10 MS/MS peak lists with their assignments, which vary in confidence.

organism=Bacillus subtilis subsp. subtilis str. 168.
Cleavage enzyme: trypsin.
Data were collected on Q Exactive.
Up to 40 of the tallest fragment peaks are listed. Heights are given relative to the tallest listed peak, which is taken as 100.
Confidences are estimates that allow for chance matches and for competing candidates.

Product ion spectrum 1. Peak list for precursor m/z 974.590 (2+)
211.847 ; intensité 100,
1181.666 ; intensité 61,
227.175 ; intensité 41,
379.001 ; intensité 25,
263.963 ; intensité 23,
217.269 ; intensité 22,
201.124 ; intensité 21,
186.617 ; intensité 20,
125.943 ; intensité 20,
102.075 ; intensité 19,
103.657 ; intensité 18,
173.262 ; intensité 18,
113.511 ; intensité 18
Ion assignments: 1181.666 = y11, 227.175 = b2
Candidates, best first: {"LLLSGLAVSTVGITSYLLK": "possible, 60%", "none of these": "possible, 40%"}

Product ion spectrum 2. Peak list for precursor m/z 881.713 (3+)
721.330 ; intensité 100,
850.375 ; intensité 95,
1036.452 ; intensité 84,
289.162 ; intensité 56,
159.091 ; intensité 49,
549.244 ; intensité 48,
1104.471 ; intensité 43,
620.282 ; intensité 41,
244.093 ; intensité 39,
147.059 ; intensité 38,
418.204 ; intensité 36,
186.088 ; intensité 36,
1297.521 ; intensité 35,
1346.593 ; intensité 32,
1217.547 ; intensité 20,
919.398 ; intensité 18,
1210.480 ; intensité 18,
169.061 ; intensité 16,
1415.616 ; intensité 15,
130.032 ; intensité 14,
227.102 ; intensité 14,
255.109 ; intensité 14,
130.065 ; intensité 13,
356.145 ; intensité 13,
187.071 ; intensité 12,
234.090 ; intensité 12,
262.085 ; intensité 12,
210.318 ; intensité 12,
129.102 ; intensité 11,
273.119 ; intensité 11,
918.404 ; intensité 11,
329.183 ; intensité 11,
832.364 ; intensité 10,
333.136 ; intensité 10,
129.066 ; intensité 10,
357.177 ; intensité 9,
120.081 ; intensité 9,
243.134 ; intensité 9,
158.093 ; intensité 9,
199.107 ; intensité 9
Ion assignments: 289.162 = y3, 418.204 = y4, 549.244 = y5, 620.282 = y6, 721.330 = y7, 850.375 = y8, 1036.452 = y9, 1297.521 = y11, 186.088 = b2, 273.119 = b3, 918.404 = b8, 1104.471 = b10, 1217.547 = b11, 1346.593 = b12, 832.364 = y8-H2O, 169.061 = b2-NH3, 255.109 = b3-H2O, 1415.616 = b13-H2O, 158.093 = a2, 187.071 = int AD, 234.090 = int SC[+71.0371]-CO, 243.134 = int LE, 244.093 = int EGG, 262.085 = int SC[+71.0371], 159.091 = Imm-W
Candidates, best first: {"GQSVC[+71.0371]RSEADLESC[+71.0371]WETAMEGGR": "probable, 90%"}

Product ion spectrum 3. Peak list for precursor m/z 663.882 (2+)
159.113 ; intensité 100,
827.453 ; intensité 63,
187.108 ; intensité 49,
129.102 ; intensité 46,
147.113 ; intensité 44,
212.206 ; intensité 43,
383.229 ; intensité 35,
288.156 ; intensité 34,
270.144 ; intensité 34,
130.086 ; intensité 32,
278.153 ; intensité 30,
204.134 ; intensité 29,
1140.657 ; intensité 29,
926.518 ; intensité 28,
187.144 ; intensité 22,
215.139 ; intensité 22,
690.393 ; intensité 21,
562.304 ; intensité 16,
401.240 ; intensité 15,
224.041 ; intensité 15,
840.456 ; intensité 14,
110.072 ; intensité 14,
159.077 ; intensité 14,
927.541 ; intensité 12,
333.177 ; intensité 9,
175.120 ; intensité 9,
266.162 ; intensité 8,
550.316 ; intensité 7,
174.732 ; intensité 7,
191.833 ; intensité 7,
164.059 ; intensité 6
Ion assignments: 147.113 = y1, 278.153 = y2, 562.304 = y5, 690.393 = y6, 827.453 = y7, 926.518 = y8, 1140.657 = y10, 187.108 = b2, 288.156 = b3, 401.240 = b4, 383.229 = b7^2, 129.102 = y1-H2O, 130.086 = y1-NH3, 270.144 = b3-H2O, 159.113 = a2, 187.144 = int TL-CO, 215.139 = int TL, 266.162 = int HK, 110.072 = Imm-H
Candidates, best first: {"SVTLVHKGNIMK": "confident, 99%"}

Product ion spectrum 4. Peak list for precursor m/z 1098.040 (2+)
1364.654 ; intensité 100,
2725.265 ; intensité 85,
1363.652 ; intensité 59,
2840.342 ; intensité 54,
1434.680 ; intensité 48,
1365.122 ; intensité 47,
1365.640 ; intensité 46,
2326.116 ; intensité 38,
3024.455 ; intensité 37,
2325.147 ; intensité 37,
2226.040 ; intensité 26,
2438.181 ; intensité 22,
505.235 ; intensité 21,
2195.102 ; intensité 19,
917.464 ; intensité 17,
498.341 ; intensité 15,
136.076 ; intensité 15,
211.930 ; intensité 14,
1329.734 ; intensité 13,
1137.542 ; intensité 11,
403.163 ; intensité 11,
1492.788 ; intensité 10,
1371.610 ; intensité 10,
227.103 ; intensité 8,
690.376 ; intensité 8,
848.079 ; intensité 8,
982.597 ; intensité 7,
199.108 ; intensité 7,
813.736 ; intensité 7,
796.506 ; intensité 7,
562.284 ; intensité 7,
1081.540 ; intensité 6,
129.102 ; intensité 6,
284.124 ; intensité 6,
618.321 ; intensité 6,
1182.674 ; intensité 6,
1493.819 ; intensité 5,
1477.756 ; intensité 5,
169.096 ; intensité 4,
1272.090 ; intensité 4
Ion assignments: 498.341 = y4, 796.506 = y8, 982.597 = y10, 1182.674 = y12, 1329.734 = y13, 1492.788 = y14, 136.076 = Imm-Y
Candidates, best first: {"ENGC[+71.0371]DIYFEASVAGGIPILR": "probable, 90%"}

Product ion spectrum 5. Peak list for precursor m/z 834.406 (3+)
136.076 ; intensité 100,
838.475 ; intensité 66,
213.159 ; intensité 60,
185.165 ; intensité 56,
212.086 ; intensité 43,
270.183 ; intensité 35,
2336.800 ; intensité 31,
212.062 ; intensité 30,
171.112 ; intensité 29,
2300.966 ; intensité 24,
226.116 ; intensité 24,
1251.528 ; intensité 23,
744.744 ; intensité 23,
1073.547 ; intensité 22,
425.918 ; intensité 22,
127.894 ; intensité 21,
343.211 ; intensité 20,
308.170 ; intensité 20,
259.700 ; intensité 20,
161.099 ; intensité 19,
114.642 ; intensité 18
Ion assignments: 343.211 = y3, 838.475 = y8, 213.159 = b2, 185.165 = a2, 171.112 = int AV, 226.116 = int PQ, 136.076 = Imm-Y
Candidates, best first: {"LVYSYDATPQYQSM(+15.99)PDAVIAPR": "possible, 60%", "none of these": "possible, 40%"}

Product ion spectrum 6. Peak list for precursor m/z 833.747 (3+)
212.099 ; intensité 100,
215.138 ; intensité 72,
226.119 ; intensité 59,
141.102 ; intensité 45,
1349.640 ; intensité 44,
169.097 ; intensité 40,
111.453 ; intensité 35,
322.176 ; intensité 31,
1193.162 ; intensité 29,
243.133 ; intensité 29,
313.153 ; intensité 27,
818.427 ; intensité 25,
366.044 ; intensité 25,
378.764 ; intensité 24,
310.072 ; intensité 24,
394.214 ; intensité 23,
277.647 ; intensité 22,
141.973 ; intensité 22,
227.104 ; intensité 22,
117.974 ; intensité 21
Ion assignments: 818.427 = y7, 1349.640 = y12, 243.133 = b2, 322.176 = b3-H2O, 215.138 = a2, 313.153 = int PQS
Candidates, best first: {"ELPAPQSEAVQPEYAAPKTESEK": "possible, 60%", "none of these": "possible, 40%"}

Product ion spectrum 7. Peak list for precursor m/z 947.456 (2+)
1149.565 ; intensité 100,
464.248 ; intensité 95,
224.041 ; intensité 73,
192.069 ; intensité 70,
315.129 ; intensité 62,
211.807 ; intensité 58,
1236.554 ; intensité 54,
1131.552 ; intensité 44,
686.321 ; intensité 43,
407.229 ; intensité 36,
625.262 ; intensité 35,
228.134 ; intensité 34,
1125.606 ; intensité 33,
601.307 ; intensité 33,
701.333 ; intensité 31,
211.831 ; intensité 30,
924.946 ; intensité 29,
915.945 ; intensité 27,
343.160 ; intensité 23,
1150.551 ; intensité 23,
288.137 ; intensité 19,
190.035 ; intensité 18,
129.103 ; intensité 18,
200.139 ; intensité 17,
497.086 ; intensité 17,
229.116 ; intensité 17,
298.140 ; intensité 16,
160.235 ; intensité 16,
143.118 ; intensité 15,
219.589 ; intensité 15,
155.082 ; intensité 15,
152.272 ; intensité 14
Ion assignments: nothing assigned
Candidates, best first: unassigned

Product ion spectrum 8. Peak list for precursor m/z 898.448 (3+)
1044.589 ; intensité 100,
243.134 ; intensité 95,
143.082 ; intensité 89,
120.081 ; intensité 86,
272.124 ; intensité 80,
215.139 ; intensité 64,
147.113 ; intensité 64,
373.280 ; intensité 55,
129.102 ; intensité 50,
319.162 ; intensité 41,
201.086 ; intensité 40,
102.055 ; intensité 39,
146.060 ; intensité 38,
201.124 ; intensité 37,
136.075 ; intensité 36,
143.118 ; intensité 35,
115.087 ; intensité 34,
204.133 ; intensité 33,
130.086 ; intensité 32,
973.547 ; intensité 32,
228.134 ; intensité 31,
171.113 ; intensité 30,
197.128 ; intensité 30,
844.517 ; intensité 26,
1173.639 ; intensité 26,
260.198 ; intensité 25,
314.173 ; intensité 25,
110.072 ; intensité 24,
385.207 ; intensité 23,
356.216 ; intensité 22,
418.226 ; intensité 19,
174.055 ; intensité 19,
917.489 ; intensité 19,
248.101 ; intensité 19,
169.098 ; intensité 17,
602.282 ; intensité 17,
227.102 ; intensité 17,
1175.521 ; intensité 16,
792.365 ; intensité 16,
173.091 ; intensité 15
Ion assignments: nothing assigned
Candidates, best first: no reliable match

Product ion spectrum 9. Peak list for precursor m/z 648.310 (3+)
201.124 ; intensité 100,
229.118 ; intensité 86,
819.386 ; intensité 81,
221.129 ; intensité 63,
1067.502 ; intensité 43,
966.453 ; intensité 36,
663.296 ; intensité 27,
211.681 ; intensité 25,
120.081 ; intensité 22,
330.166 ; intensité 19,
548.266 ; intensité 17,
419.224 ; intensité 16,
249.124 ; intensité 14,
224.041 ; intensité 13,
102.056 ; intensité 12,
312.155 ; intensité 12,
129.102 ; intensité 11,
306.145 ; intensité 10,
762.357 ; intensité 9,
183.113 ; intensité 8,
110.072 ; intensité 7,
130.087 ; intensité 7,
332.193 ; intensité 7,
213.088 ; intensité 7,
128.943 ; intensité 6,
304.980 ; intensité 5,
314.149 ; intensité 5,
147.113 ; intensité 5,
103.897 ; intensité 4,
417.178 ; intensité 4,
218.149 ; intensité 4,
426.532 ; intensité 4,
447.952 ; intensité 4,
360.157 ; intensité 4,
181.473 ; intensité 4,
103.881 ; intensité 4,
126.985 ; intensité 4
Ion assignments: nothing assigned
Candidates, best first: unassigned

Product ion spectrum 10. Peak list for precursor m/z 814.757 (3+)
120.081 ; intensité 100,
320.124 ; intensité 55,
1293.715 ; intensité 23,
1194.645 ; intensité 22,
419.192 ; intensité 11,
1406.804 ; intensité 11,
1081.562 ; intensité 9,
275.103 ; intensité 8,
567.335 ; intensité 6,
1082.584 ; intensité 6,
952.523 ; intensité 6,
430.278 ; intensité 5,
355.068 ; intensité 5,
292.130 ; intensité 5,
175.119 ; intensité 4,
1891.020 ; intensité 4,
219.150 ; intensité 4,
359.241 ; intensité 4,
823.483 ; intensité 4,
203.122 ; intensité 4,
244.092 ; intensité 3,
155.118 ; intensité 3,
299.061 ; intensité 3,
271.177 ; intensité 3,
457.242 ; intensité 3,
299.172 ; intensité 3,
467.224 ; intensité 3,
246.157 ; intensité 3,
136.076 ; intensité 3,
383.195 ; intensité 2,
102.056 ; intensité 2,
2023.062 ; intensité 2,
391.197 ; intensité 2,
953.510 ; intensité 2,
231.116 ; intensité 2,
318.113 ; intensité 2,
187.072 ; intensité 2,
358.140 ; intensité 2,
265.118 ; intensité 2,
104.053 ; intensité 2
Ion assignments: nothing assigned
Candidates, best first: unknown